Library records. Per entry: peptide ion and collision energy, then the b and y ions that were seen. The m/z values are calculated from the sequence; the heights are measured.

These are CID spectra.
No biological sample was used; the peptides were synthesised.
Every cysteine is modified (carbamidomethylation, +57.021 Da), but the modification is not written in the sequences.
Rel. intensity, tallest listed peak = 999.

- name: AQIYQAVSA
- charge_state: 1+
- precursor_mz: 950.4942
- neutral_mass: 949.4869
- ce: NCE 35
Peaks
475.251; 20 y(5)
476.250; 30 b(4)
604.309; 50 b(5)
638.314; 40 y(6)
675.346; 170 b(6)
774.414; 999 b(7)
861.446; 400 b(8)
END

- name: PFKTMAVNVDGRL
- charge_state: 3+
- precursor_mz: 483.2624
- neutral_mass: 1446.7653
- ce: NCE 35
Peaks
187.115; 20 b(3)^2
245.128; 40 b(2)
280.164; 30 y(5)^2
337.185; 80 y(6)^2
338.678; 40 b(6)^2
345.224; 310 y(3)
373.223; 50 b(3)
386.719; 40 y(7)^2
388.212; 230 b(7)^2
422.238; 140 y(8)^2
445.234; 420 b(8)^2
460.251; 999 y(4)
474.271; 200 b(4)
494.768; 140 b(9)^2
538.282; 30 y(10)^2
552.281; 210 b(10)^2
559.320; 440 y(5)
580.792; 20 b(11)^2
602.329; 240 y(11)^2
605.312; 50 b(5)
658.843; 220 b(12)^2
673.363; 490 y(6)
675.864; 160 y(12)^2
676.349; 240 b(6)
772.431; 30 y(7)
775.417; 190 b(7)
843.468; 10 y(8)
889.460; 80 b(8)
END

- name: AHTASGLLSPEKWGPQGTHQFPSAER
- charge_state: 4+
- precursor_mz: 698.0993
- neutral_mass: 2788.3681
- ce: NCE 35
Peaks
209.103; 50 b(2)
310.151; 20 b(3)
381.188; 10 b(4)
462.231; 20 y(4)
468.220; 20 b(5)
486.238; 40 y(8)^2
511.600; 10 b(15)^3
525.242; 30 b(6)
532.772; 10 b(11)^2
533.255; 50 y(14)^3
536.762; 10 y(9)^2
554.286; 10 b(16)^3
559.283; 130 y(5)
565.273; 30 y(10)^2
573.293; 20 b(17)^3
575.953; 40 y(15)^3
596.820; 20 b(12)^2
606.976; 30 b(18)^3
618.968; 10 y(16)^3
629.302; 10 y(11)^2
638.326; 30 b(7)
651.318; 210 y(17)^3
652.662; 80 b(19)^3
677.829; 150 y(12)^2
680.329; 390 y(18)^3
689.859; 320 b(13)^2
706.352; 150 y(6)
718.370; 60 b(14)^2
744.371; 30 b(21)^3
751.410; 40 b(8)
755.719; 20 y(20)^3
766.896; 10 b(15)^2
774.726; 80 y(21)^3
776.722; 10 b(22)^3
799.379; 160 y(14)^2
803.736; 110 y(22)^3
805.733; 20 b(23)^3
827.415; 380 y(23)^3
830.926; 30 b(16)^2
834.410; 70 y(7)
838.442; 50 b(9)
859.436; 50 b(17)^2
861.098; 999 y(24)^3
863.426; 60 y(15)^2
872.426; 30 b(25)^3
909.960; 20 b(18)^2
927.948; 20 y(16)^2
935.495; 10 b(10)
971.469; 20 y(8)
976.474; 150 y(17)^2
978.490; 20 b(19)^2
1019.990; 100 y(18)^2
1076.532; 40 y(19)^2
1129.538; 10 y(10)
1161.585; 10 y(21)^2
1205.101; 10 y(22)^2
END

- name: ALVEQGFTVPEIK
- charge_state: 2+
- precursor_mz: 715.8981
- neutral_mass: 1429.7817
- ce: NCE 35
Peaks
260.197; 60 y(2)
284.197; 30 b(3)
413.239; 40 b(4)
486.292; 999 y(4)
509.782; 20 y(9)^2
541.298; 60 b(5)
574.303; 30 y(10)^2
585.361; 100 y(5)
598.320; 30 b(6)
623.838; 130 y(11)^2
686.408; 140 y(6)
745.388; 60 b(7)
833.477; 80 y(7)
846.436; 70 b(8)
890.498; 240 y(8)
945.504; 400 b(9)
1018.557; 110 y(9)
1147.599; 90 y(10)
1171.599; 20 b(11)
1246.668; 20 y(11)
1284.683; 40 b(12)
END

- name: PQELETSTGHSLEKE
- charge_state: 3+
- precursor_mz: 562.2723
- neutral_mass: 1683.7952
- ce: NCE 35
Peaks
226.119; 432 b(2)
276.155; 210 y(2)
355.161; 296 b(3)
371.690; 136 y(6)^2
400.201; 74 y(7)^2
405.198; 99 y(3)
450.725; 173 y(8)^2
468.245; 210 b(4)
494.241; 123 y(9)^2
518.282; 308 y(4)
540.751; 444 b(10)^2
544.765; 765 y(10)^2
584.267; 185 b(11)^2
597.288; 284 b(5)
605.314; 444 y(5)
609.286; 284 y(11)^2
640.810; 185 b(12)^2
665.828; 801 y(12)^2
698.336; 148 b(6)
705.331; 617 b(13)^2
730.349; 888 y(13)^2
742.373; 148 y(6)
769.378; 999 b(14)^2
785.368; 604 b(7)
794.378; 271 y(14)^2
799.394; 247 y(7)
886.415; 25 b(8)
900.442; 136 y(8)
943.437; 74 b(9)
987.474; 74 y(9)
1080.496; 12 b(10)
1088.522; 86 y(10)
1167.528; 62 b(11)
1217.564; 37 y(11)
1280.612; 25 b(12)
1330.649; 12 y(12)
1409.654; 25 b(13)
END

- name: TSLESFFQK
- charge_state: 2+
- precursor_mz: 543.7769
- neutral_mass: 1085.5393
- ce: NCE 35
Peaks
189.087; 270 b(2)
275.171; 70 y(2)
285.158; 40 y(4)^2
302.171; 90 b(3)
422.240; 210 y(3)
431.214; 330 b(4)
449.737; 519 y(7)^2
493.253; 60 y(8)^2
518.246; 90 b(5)
569.308; 230 y(4)
656.340; 809 y(5)
665.314; 50 b(6)
785.383; 909 y(6)
812.383; 40 b(7)
898.467; 999 y(7)
940.441; 150 b(8)
985.499; 60 y(8)
END

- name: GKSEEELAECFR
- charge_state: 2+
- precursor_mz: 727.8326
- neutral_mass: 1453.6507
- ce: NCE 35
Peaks
273.156; 30 b(3)
322.187; 70 y(2)
402.198; 60 b(4)
482.218; 430 y(3)
531.241; 100 b(5)
611.261; 609 y(4)
660.284; 120 b(6)
682.298; 999 y(5)
699.322; 110 y(11)^2
773.368; 250 b(7)
795.382; 679 y(6)
844.405; 240 b(8)
924.424; 649 y(7)
973.447; 190 b(9)
1053.467; 460 y(8)
1133.478; 60 b(10)
1182.510; 330 y(9)
1269.542; 879 y(10)
1280.546; 60 b(11)
END

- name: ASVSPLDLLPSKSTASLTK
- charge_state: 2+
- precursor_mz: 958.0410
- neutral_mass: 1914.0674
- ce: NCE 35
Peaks
345.177; 10 b(4)
448.277; 20 y(4)
510.290; 20 y(10)^2
519.314; 20 y(5)
620.361; 20 y(6)
623.374; 40 y(12)^2
670.341; 40 b(7)
680.888; 20 y(13)^2
698.888; 40 b(14)^2
707.393; 60 y(7)
737.430; 20 y(14)^2
783.425; 40 b(8)
785.956; 350 y(15)^2
829.472; 230 y(16)^2
835.488; 20 y(8)
879.006; 200 y(17)^2
884.988; 40 b(18)^2
896.509; 70 b(9)
922.520; 80 y(9)
1019.573; 999 y(10)
1132.657; 260 y(11)
1208.688; 10 b(12)
1245.741; 200 y(12)
1295.721; 20 b(13)
1360.768; 90 y(13)
1396.768; 10 b(14)
1467.805; 20 b(15)
1473.852; 30 y(14)
1554.837; 10 b(16)
1570.905; 130 y(15)
1657.937; 20 y(16)
1667.921; 30 b(17)
1768.969; 10 b(18)
END

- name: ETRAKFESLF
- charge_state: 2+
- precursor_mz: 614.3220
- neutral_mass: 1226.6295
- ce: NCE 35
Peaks
231.098; 10 b(2)
279.170; 60 y(2)
293.669; 30 b(5)^2
366.202; 30 y(3)
367.203; 80 b(6)^2
387.199; 80 b(3)
421.226; 10 y(7)^2
431.725; 150 b(7)^2
458.236; 170 b(4)
475.241; 110 b(8)^2
495.245; 30 y(4)
499.277; 140 y(8)^2
531.783; 669 b(9)^2
549.801; 999 y(9)^2
586.331; 270 b(5)
642.313; 20 y(5)
733.399; 230 b(6)
770.408; 20 y(6)
841.445; 30 y(7)
862.442; 320 b(7)
949.474; 80 b(8)
1062.558; 30 b(9)
END

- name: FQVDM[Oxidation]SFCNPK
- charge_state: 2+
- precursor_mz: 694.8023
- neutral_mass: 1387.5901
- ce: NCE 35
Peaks
244.166; 207 y(2)
276.134; 161 b(2)
358.208; 287 y(3)
375.203; 69 b(3)
376.673; 161 y(6)^2
450.191; 57 y(7)^2
490.230; 115 b(4)
507.705; 184 y(8)^2
518.239; 459 y(4)
557.239; 999 y(9)^2
637.265; 241 b(5)
665.308; 356 y(5)
724.297; 69 b(6)
752.340; 804 y(6)
871.365; 172 b(7)
899.375; 368 y(7)
1014.402; 448 y(8)
1031.396; 149 b(8)
1113.470; 310 y(9)
1145.439; 253 b(9)
1241.529; 34 y(10)
1242.492; 11 b(10)
END

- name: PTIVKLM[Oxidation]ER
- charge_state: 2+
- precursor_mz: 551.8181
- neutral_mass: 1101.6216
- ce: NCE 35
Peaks
175.119; 192 y(1)
199.108; 154 b(2)
304.162; 115 y(2)
312.192; 307 b(3)
346.692; 115 y(5)^2
396.226; 115 y(6)^2
411.260; 423 b(4)
451.197; 346 y(3)
452.768; 730 y(7)^2
464.762; 77 b(8)^2
503.292; 577 y(8)^2
539.355; 230 b(5)
564.281; 807 y(4)
652.439; 154 b(6)
692.376; 999 y(5)
791.444; 807 y(6)
799.475; 77 b(7)
904.528; 346 y(7)
928.517; 269 b(8)
1005.576; 77 y(8)
END